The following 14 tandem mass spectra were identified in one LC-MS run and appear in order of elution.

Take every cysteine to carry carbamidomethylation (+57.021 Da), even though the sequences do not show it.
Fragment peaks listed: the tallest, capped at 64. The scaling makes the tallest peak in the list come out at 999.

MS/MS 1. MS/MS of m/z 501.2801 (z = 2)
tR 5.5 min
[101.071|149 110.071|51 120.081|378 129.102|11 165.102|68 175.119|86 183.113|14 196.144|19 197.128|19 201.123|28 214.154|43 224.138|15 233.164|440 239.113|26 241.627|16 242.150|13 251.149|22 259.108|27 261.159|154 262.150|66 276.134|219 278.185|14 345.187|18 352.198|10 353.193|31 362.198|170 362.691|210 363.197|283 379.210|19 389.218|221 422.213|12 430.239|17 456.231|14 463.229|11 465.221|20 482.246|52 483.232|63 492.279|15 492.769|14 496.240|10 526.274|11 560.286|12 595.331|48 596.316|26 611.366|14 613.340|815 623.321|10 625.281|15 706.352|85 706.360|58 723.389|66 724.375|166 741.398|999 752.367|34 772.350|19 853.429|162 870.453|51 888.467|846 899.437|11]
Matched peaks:
175.119	y1 +R
262.150	y2 +S
363.197	y3 +T
613.340	y5 +IH
741.398	y6 +Q
888.467	y7 +F
261.159	b2 +IF
389.218	b3 +Q
345.187	y3-H2O
482.246	y4-H2O
483.232	y4-NH3
241.627	y4-H2O++
595.331	y5-H2O
596.316	y5-NH3
724.375	y6-NH3
362.691	y6-NH3++
870.453	y7-H2O
362.198	b6-NH3++
233.164	a2
492.769	p-NH3++
214.154	internal QI-CO
239.113	internal HT
242.150	internal QI
251.149	internal IH
276.134	internal FQ
352.198	internal IHT
379.210	internal QIH
526.274	internal FQIH
101.071	immonium Q
110.071	immonium H
120.081	immonium F
Top hit: IFQIHTSR, 99%
Precursor error: +0.2 ppm

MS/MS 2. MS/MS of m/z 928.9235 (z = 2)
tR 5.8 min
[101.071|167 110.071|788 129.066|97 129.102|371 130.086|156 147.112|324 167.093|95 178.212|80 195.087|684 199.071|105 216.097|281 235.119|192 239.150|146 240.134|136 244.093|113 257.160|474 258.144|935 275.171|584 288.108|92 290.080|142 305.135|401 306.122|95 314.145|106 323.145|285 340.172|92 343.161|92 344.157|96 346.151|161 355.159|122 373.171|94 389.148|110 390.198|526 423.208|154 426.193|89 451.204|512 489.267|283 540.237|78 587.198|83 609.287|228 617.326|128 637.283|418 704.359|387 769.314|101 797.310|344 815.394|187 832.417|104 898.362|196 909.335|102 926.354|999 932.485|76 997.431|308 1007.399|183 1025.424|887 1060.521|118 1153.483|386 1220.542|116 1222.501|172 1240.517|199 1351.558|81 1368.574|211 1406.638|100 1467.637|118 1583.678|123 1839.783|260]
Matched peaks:
147.112	y1 +K
275.171	y2 +Q
390.198	y3 +D
489.267	y4 +V
617.326	y5 +Q
704.359	y6 +S
832.417	y7 +Q
1060.521	y9 +EV
1220.542	y10 +C
1406.638	y11 +W
195.087	b2 +HG
323.145	b3 +Q
451.204	b4 +Q
637.283	b5 +W
797.310	b6 +C
926.354	b7 +E
1025.424	b8 +V
1153.483	b9 +Q
1240.517	b10 +S
1368.574	b11 +Q
1467.637	b12 +V
129.102	y1-H2O
130.086	y1-NH3
257.160	y2-H2O
258.144	y2-NH3
373.171	y3-NH3
815.394	y7-NH3
305.135	b3-H2O
306.122	b3-NH3
909.335	b7-NH3
1222.501	b10-H2O
1351.558	b11-NH3
167.093	a2
423.208	a4
609.287	a5
769.314	a6
898.362	a7
997.431	a8
216.097	internal QS
244.093	internal DQ
290.080	internal CE
314.145	internal GQQ
343.161	internal QVD
344.157	internal QSQ
389.148	internal CEV
101.071	immonium Q
110.071	immonium H
Top hit: HGQQWCEVQSQVDQK, 99%
Precursor error: +2.9 ppm

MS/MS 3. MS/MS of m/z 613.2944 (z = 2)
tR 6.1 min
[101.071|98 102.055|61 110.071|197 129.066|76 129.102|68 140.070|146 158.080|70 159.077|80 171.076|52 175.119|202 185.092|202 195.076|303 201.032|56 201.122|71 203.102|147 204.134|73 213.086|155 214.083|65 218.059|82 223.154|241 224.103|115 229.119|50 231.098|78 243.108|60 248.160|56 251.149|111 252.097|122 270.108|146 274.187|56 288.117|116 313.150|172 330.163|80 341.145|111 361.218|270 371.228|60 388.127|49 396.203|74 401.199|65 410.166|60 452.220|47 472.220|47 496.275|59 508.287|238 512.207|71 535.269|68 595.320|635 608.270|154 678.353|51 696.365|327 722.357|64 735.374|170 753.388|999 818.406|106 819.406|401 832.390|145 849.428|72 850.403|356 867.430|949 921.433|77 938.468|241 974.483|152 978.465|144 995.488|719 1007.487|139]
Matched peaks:
175.119	y1 +R
274.187	y2 +V
361.218	y3 +S
508.287	y4 +F
595.320	y5 +S
696.365	y6 +T
753.388	y7 +G
867.430	y8 +N
938.468	y9 +A
995.488	y10 +G
231.098	b2 +ET
288.117	b3 +G
678.353	y6-H2O
735.374	y7-H2O
850.403	y8-NH3
921.433	y9-NH3
978.465	y10-NH3
213.086	b2-H2O
270.108	b3-H2O
341.145	b4-H2O
512.207	b6-H2O
102.055	a1
203.102	a2
101.071	internal GA-CO
129.066	internal GA
159.077	internal TG
243.108	internal GAN
Top hit: ETGANGTSFSVR, 99%
Precursor error: +0.6 ppm

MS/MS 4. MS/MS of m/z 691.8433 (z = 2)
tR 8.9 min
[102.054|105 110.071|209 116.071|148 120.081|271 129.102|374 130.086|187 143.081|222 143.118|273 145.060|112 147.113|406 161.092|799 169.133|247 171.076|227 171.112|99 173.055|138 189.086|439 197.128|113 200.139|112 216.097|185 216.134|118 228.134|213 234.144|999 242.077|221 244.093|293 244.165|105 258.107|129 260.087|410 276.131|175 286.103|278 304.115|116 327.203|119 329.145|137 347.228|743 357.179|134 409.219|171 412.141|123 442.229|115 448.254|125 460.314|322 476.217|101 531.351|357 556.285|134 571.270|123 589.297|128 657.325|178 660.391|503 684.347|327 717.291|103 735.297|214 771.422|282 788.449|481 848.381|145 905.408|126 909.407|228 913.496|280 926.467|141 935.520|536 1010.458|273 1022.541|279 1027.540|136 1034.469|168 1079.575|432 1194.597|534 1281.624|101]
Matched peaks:
147.113	y1 +K
234.144	y2 +S
347.228	y3 +I
460.314	y4 +I
531.351	y5 +A
660.391	y6 +E
788.449	y7 +Q
935.520	y8 +F
1022.541	y9 +S
1079.575	y10 +G
1194.597	y11 +D
1281.624	y12 +S
189.086	b2 +TS
304.115	b3 +D
129.102	y1-H2O
130.086	y1-NH3
216.134	y2-H2O
771.422	y7-NH3
589.297	y11-NH3++
171.076	b2-H2O
286.103	b3-H2O
161.092	a2
145.060	internal GS
173.055	internal DG
242.077	internal SDG-H2O
258.107	internal QE
260.087	internal SDG
276.131	internal FQ
329.145	internal QEA
442.229	internal QEAI
102.054	immonium E
120.081	immonium F
Top hit: TSDGSFQEAIISK, 99%
Precursor error: -0.3 ppm

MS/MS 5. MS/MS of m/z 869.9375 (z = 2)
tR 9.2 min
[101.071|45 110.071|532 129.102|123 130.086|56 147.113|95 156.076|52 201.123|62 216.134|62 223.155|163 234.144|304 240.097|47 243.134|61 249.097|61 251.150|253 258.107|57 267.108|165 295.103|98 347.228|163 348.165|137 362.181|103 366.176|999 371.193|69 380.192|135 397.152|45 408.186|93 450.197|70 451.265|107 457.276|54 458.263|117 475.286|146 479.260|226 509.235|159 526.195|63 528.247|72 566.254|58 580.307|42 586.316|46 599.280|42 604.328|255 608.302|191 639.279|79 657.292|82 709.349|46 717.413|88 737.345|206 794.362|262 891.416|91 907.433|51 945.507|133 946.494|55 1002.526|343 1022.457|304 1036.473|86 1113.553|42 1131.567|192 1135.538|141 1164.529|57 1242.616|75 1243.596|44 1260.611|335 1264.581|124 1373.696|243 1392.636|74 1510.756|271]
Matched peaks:
147.113	y1 +K
234.144	y2 +S
347.228	y3 +L
475.286	y4 +Q
604.328	y5 +E
717.413	y6 +I
945.507	y8 +PM
1002.526	y9 +G
1131.567	y10 +E
1260.611	y11 +E
1373.696	y12 +L
1510.756	y13 +H
366.176	b3 +VEH
479.260	b4 +L
608.302	b5 +E
737.345	b6 +E
794.362	b7 +G
891.416	b8 +P
1022.457	b9 +M
1135.538	b10 +I
1264.581	b11 +E
1392.636	b12 +Q
129.102	y1-H2O
130.086	y1-NH3
216.134	y2-H2O
457.276	y4-H2O
458.263	y4-NH3
586.316	y5-H2O
1113.553	y10-H2O
348.165	b3-H2O
201.123	a2
451.265	a4
580.307	a5
709.349	a6
223.155	internal HL-CO
240.097	internal EQ-H2O
243.134	internal LE
249.097	internal EH-H2O
251.150	internal HL
258.107	internal EQ
267.108	internal EH
362.181	internal EHL-H2O
371.193	internal IEQ
380.192	internal EHL
509.235	internal EHLE
599.280	internal PMIEQ
101.071	immonium Q
110.071	immonium H
Top hit: VEHLEEGPMIEQLSK, 99%
Precursor error: -0.2 ppm

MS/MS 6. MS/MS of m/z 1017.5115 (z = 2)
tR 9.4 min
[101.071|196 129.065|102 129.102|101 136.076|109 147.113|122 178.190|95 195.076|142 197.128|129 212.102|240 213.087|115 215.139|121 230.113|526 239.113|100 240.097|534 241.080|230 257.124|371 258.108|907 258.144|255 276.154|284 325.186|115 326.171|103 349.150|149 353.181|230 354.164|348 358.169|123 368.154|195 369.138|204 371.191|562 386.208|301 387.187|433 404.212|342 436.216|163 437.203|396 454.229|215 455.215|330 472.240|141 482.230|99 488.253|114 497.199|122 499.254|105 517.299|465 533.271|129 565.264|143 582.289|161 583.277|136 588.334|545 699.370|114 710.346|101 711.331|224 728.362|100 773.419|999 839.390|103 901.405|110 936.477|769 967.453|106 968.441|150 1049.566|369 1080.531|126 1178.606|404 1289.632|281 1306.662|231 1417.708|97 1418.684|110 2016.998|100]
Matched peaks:
147.113	y1 +K
276.154	y2 +E
404.212	y3 +Q
517.299	y4 +L
588.334	y5 +A
773.419	y7 +GQ
936.477	y8 +Y
1049.566	y9 +L
1178.606	y10 +E
1306.662	y11 +Q
258.108	b2 +QE
371.191	b3 +L
472.240	b4 +T
728.362	b6 +QQ
129.102	y1-H2O
258.144	y2-H2O
386.208	y3-H2O
387.187	y3-NH3
699.370	y6-NH3
1289.632	y11-NH3
1417.708	y12-NH3
240.097	b2-H2O
241.080	b2-NH3
353.181	b3-H2O
354.164	b3-NH3
454.229	b4-H2O
455.215	b4-NH3
582.289	b5-H2O
583.277	b5-NH3
710.346	b6-H2O
711.331	b6-NH3
839.390	b7-NH3
967.453	b8-H2O
968.441	b8-NH3
1080.531	b9-H2O
101.071	a1
230.113	a2
197.128	internal LT-H2O
215.139	internal LT
257.124	internal QQ
349.150	internal YGQ
358.169	internal TQQ
499.254	internal QQEL
136.076	immonium Y
Top hit: QELTQQQELYGQALQEK, 99%
Precursor error: +0.9 ppm

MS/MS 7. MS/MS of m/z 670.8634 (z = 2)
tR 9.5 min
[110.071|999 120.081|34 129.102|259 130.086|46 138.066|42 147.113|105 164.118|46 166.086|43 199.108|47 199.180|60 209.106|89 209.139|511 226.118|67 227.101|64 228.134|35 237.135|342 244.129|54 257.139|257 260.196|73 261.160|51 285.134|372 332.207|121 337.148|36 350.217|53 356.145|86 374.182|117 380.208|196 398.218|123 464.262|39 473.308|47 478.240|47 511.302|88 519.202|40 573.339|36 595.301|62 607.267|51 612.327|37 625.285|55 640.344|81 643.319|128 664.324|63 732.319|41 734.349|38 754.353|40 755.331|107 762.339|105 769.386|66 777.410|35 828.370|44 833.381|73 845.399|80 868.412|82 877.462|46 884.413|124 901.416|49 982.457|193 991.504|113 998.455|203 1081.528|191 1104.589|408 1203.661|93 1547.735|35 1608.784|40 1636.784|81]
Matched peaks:
147.113	y1 +K
260.196	y2 +I
473.308	y4 +NV
877.462	y7 +MCL
991.504	y8 +N
1104.589	y9 +I
1203.661	y10 +V
237.135	b2 +HV
350.217	b3 +I
464.262	b4 +N
595.301	b5 +M
755.331	b6 +C
868.412	b7 +L
982.457	b8 +N
1081.528	b9 +V
129.102	y1-H2O
130.086	y1-NH3
332.207	b3-H2O
209.139	a2
228.134	internal IN
519.202	internal INMC
110.071	immonium H
Top hit: HVINMCLNVIK, 99%
Precursor error: +1.3 ppm

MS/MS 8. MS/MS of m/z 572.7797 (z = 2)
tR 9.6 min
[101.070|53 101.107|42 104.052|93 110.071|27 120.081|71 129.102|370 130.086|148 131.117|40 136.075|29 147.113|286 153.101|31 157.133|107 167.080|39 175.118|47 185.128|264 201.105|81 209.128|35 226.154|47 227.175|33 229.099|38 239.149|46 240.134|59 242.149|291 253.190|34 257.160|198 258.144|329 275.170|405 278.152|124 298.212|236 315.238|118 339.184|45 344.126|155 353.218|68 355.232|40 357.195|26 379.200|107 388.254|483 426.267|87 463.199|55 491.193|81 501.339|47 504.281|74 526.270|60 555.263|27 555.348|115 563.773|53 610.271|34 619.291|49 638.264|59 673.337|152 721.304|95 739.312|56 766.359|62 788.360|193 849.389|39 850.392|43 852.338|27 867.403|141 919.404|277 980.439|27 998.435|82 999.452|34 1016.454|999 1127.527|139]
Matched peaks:
147.113	y1 +K
278.152	y2 +M
379.200	y3 +T
526.270	y4 +F
673.337	y5 +F
788.360	y6 +D
919.404	y7 +M
1016.454	y8 +P
226.154	b2 +KP
357.195	b3 +M
619.291	b5 +DF
766.359	b6 +F
867.403	b7 +T
998.435	b8 +M
129.102	y1-H2O
130.086	y1-NH3
209.128	b2-NH3
339.184	b3-H2O
849.389	b7-H2O
980.439	b8-H2O
101.107	a1
563.773	p-H2O++
201.105	internal PM-CO
229.099	internal PM
344.126	internal PMD
491.193	internal PMDF
638.264	internal PMDFF
739.312	internal PMDFFT
104.052	immonium M
120.081	immonium F
850.392	b7-H2O isotope
Top hit: KPMDFFTMK, 99%
Precursor error: -0.7 ppm

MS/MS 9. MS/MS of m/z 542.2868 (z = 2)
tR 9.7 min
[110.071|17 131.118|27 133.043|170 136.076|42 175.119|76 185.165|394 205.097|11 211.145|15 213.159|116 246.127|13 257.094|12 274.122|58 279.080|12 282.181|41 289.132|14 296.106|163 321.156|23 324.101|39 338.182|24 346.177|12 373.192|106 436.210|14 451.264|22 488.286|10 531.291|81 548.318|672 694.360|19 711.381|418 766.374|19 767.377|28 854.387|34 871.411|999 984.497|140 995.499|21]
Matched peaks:
175.119	y1 +R
338.182	y2 +Y
451.264	y3 +L
548.318	y4 +P
711.381	y5 +Y
871.411	y6 +C
436.210	y6++
984.497	y7 +L
213.159	b2 +VL
373.192	b3 +C
321.156	y2-NH3
531.291	y4-NH3
694.360	y5-NH3
854.387	y6-NH3
185.165	a2
211.145	internal PL
246.127	internal LC-CO
274.122	internal LC
296.106	internal CY-CO
324.101	internal CY
133.043	immonium C(cam)
136.076	immonium Y
Top hit: VLCYPLYR, 99%
Precursor error: +0.7 ppm

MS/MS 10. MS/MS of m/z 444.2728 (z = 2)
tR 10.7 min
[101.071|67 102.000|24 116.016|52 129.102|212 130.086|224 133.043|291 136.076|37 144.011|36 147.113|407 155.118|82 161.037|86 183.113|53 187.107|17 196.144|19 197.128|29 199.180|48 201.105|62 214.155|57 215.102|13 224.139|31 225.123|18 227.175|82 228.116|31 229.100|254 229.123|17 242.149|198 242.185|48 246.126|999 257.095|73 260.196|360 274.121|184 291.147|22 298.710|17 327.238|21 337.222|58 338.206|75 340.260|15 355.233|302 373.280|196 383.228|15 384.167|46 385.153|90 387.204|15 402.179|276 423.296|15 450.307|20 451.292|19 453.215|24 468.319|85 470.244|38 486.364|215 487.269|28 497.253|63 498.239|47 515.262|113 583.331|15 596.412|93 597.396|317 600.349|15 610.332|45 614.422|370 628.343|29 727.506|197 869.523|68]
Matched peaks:
147.113	y1 +K
260.196	y2 +L
373.280	y3 +L
486.364	y4 +L
614.422	y5 +Q
727.506	y6 +L
274.121	b2 +CL
402.179	b3 +Q
515.262	b4 +L
628.343	b5 +L
129.102	y1-H2O
130.086	y1-NH3
242.185	y2-H2O
597.396	y5-NH3
384.167	b3-H2O
385.153	b3-NH3
497.253	b4-H2O
498.239	b4-NH3
610.332	b5-H2O
133.043	a1
246.126	a2
487.269	a4
600.349	a5
199.180	internal LL-CO
214.155	internal LQ-CO
227.175	internal LL
242.149	internal LQ
340.260	internal LLL
355.233	internal LQL
468.319	internal LQLL
101.071	immonium Q
Top hit: CLQLLLK, 99%
Precursor error: +0.0 ppm

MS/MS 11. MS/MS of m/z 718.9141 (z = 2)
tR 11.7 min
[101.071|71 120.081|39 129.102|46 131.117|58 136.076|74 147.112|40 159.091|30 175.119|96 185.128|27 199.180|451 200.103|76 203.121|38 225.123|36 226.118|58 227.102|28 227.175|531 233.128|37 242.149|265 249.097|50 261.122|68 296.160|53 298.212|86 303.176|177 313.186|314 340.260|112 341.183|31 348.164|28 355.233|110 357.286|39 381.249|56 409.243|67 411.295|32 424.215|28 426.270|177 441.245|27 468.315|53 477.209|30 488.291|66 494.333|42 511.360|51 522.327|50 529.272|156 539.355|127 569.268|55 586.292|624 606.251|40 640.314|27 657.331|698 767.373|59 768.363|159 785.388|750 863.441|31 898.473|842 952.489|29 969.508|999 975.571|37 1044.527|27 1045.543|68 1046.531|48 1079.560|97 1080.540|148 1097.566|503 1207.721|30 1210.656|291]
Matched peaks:
175.119	y1 +R
303.176	y3 +GA
529.272	y5 +PE
586.292	y6 +G
657.331	y7 +A
785.388	y8 +Q
898.473	y9 +L
969.508	y10 +A
1097.566	y11 +Q
1210.656	y12 +L
227.175	b2 +LL
340.260	b3 +L
468.315	b4 +Q
539.355	b5 +A
569.268	y6-NH3
767.373	y8-H2O
768.363	y8-NH3
952.489	y10-NH3
1079.560	y11-H2O
1080.540	y11-NH3
522.327	b5-NH3
199.180	a2
511.360	a5
185.128	internal AL
200.103	internal QA
226.118	internal AGP
227.102	internal PE
242.149	internal LQ
313.186	internal LQA
355.233	internal LLQ
426.270	internal LLQA
441.245	internal QALQ
101.071	immonium Q
Top hit: LLLQALQAGPEGAR, 99%
Precursor error: -0.7 ppm

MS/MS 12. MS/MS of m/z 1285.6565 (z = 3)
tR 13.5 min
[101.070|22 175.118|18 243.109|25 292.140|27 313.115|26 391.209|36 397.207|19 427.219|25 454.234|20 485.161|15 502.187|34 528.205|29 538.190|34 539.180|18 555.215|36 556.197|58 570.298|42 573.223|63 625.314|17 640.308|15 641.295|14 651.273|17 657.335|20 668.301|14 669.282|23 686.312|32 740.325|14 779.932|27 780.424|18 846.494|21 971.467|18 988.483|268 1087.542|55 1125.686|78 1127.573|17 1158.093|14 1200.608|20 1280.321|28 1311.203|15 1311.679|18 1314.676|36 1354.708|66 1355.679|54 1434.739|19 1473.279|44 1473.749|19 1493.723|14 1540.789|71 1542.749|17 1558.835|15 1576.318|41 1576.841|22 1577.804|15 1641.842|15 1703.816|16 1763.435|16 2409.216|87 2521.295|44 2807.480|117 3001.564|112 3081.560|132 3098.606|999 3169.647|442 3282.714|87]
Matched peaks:
175.118	y1 +R
570.298	y6
657.335	y7 +S
988.483	y10 +PSF
1087.542	y11 +V
1314.676	y13 +NI
1540.789	y15 +PE
1703.816	y16 +Y
2409.216	y22
1311.203	y24++ +VI
1354.708	y25++ +S
2807.480	y26 +V
3001.564	y28 +GH
3098.606	y29 +P
3169.647	y30 +A
3282.714	y31 +I
502.187	b5
573.223	b6 +A
686.312	b7 +I
1158.093	b22++
640.308	y7-NH3
971.467	y10-NH3
3081.560	y29-NH3
1576.318	y30-H2O++
313.115	b3-H2O
485.161	b5-NH3
555.215	b6-H2O
556.197	b6-NH3
668.301	b7-H2O
669.282	b7-NH3
740.325	b8-NH3
1473.749	b28-H2O++
243.109	internal QN
292.140	internal PGH
391.209	internal PGHV
101.070	immonium Q
Top hit: DSQNGAIAPGHVSVIRPPQNLYPENIVPSFSPGPSGR, 90%
Precursor error: -0.6 ppm

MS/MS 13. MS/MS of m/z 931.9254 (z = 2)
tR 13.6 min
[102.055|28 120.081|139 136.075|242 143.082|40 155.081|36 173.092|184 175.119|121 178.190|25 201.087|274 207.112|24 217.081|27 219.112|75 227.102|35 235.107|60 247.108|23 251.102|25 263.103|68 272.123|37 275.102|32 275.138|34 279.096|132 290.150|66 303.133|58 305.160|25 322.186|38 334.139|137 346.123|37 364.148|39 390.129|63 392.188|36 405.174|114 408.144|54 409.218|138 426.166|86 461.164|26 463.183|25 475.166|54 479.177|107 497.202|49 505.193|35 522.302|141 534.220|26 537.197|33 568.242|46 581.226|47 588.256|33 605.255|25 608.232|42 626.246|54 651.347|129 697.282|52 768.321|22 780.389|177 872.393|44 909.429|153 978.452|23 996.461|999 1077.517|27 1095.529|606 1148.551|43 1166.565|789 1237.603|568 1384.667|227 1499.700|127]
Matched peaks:
175.119	y1 +R
322.186	y2 +F
409.218	y3 +S
522.302	y4 +I
651.347	y5 +E
780.389	y6 +E
909.429	y7 +E
996.461	y8 +S
1095.529	y9 +V
1166.565	y10 +A
1237.603	y11 +A
1384.667	y12 +F
1499.700	y13 +D
201.087	b2 +AE
364.148	b3 +Y
479.177	b4 +D
626.246	b5 +F
697.282	b6 +A
768.321	b7 +A
305.160	y2-NH3
392.188	y3-NH3
978.452	y8-H2O
1077.517	y9-H2O
1148.551	y10-H2O
461.164	b4-H2O
608.232	b5-H2O
173.092	a2
143.082	internal AA
207.112	internal SF-CO
217.081	internal SE
219.112	internal FA
235.107	internal SF
251.102	internal YD-CO
263.103	internal DF
279.096	internal YD
290.150	internal FAA
334.139	internal DFA
346.123	internal SEE
405.174	internal DFAA
426.166	internal YDF
475.166	internal SEEE
497.202	internal YDFA
102.055	immonium E
120.081	immonium F
136.075	immonium Y
Top hit: AEYDFAAVSEEEISFR, 99%
Precursor error: -0.4 ppm

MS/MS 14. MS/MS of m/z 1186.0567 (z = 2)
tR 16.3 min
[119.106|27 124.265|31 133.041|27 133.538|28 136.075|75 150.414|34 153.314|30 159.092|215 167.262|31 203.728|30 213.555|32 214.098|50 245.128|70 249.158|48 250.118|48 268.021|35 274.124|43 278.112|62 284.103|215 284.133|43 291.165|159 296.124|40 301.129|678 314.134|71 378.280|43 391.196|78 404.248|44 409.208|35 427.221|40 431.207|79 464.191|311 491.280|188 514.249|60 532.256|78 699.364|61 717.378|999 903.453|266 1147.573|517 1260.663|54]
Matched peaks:
291.165	y3 +SGK
404.248	y4 +L
491.280	y5 +S
717.378	y7 +PE
903.453	y8 +W
1147.573	y10 +PF
1260.663	y11 +L
301.129	b2 +WN
464.191	b3 +Y
699.364	y7-H2O
284.103	b2-NH3
245.128	internal PF
250.118	internal NY-CO
278.112	internal NY
296.124	internal PES-H2O
314.134	internal PES
391.196	internal NYI
431.207	internal PFW
514.249	internal PESLS
133.041	immonium C(cam)
136.075	immonium Y
159.092	immonium W
Top hit: WNYIASSECLPFWPESLSGK, 90%
Precursor error: -0.1 ppm

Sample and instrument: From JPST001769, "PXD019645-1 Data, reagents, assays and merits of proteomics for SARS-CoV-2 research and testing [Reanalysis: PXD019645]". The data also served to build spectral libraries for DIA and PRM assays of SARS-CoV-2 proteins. Enzyme used for proteolysis: trypsin. Acquired on Orbitrap Fusion Lumos.